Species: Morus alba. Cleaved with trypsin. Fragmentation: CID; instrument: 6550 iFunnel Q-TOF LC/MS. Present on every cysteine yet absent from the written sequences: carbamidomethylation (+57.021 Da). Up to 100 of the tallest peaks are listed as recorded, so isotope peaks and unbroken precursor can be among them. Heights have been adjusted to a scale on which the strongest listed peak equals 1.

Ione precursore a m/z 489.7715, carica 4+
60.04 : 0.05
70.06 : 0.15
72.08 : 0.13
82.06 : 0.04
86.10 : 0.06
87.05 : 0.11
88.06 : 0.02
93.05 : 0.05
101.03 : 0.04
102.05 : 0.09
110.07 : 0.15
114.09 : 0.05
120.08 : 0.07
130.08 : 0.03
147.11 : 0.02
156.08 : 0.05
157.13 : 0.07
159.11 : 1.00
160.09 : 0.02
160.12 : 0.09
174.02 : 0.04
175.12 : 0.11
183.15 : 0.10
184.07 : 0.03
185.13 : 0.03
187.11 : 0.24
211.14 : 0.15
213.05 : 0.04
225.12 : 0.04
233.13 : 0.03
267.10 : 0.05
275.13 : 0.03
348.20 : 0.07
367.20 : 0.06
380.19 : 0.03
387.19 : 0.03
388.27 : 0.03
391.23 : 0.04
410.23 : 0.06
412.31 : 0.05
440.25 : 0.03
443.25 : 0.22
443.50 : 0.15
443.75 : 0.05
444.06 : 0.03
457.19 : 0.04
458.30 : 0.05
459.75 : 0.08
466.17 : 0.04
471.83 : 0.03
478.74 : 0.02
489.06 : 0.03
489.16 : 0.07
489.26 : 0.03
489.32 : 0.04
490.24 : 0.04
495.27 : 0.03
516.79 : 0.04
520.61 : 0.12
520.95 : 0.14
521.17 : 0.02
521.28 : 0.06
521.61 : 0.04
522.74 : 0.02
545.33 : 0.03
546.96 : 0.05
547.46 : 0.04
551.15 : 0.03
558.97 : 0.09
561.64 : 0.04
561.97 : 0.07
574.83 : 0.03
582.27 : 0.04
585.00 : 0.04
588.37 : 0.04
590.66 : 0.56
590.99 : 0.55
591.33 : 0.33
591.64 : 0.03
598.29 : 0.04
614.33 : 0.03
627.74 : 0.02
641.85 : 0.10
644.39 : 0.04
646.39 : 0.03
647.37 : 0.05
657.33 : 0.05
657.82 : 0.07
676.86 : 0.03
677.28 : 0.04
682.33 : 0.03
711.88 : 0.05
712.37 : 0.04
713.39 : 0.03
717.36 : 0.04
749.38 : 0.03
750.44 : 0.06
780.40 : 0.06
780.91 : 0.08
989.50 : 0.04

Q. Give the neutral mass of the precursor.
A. In daltons, 1955.057, from (m/z − 1.00728) × 4.

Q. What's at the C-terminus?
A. That is arginine (R).

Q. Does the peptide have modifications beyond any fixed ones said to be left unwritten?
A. Modifications to report: none.

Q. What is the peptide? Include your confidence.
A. SVPLHEVYLHHWALVR
Conf.: 99%

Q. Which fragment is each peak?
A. 175.12 y1 +R, 458.30 y4 +ALV, 644.39 y5 +W, 391.23 y6 2+ +H, 459.75 y7 2+ +H, 647.37 y10 2+ +VYL, 711.88 y11 2+ +E, 780.40 y12 2+ +H, 520.61 y12 3+, 590.66 y14 3+ +PL, 443.25 y14 4+, 187.11 b2 +SV, 561.64 b14 3+, 159.11 a2, 183.15 internal PL-CO, 211.14 internal PL, 275.13 internal HH, 380.19 internal LHE, 70.06 imm P, 72.08 imm V, 86.10 imm L/I, 102.05 imm E, 110.07 imm H, 160.12 a2 M+1, 443.50 y14 4+ M+1, 443.75 y14 4+ M+2, 520.95 y12 3+ M+1, 561.97 b14 3+ M+1, 712.37 y11 2+ M+1, 780.91 y12 2+ M+1